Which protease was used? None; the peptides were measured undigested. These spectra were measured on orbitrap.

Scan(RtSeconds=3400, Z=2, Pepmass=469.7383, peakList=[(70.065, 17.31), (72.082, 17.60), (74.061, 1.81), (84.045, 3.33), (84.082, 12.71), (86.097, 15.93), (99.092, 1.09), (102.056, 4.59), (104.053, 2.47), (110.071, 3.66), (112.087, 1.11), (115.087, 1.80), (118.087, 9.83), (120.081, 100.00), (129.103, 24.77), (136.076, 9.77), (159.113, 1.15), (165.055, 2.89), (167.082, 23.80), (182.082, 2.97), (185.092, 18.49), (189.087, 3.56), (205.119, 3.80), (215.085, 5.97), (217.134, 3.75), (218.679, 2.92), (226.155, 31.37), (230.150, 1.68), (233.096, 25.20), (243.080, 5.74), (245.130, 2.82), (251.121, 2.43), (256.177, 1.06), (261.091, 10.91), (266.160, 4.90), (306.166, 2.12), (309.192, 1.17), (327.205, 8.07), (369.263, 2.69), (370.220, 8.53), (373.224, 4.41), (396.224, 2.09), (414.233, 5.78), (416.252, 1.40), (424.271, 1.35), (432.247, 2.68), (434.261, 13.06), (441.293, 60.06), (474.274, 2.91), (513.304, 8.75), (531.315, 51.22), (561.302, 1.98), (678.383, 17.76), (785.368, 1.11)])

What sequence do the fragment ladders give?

The precursor sits at m/z 469.7383 with charge 2+, so the neutral mass is 937.462 Da.

Series: y; read from: C-terminus; start: water plus a proton (19.018):
y1 118.087: +99.069 = V
y2 205.119: +87.032 = S
y3 306.166: +101.047 = T
y4 434.261: +128.095 = K
y5 531.315: +97.054 = P
y6 678.383: +147.068 = F
Between the last y ion and the whole peptide (MH+): 260.09 = a gap that could be E + M

Partial sequence: [260.09]FPKTSV.

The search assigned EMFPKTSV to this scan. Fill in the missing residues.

260.09: EM, 260.083 by calculation
Peptide mass: 937.458 Da (calculated).

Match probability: 99%
What each peak is:
70.065	Imm-P
72.082	Imm-V
74.061	Imm-T
84.045	Imm-E-18
84.082	Imm-K-17
102.056	a1
104.053	Imm-M
118.087	y1
120.081	Imm-F
189.087	internal-TS
205.119	y2
217.134	internal-FP-28
226.155	internal-PK
230.150	internal-KT
233.096	a2
243.080	b2-18
245.130	internal-FP
261.091	b2
266.160	y5^2+
306.166	y3
309.192	internal-PKT-18
327.205	internal-PKT
373.224	internal-FPK
414.233	internal-PKTS
416.252	y4-18
434.261	y4
474.274	internal-FPKT
513.304	y5-18
531.315	y5
678.383	y6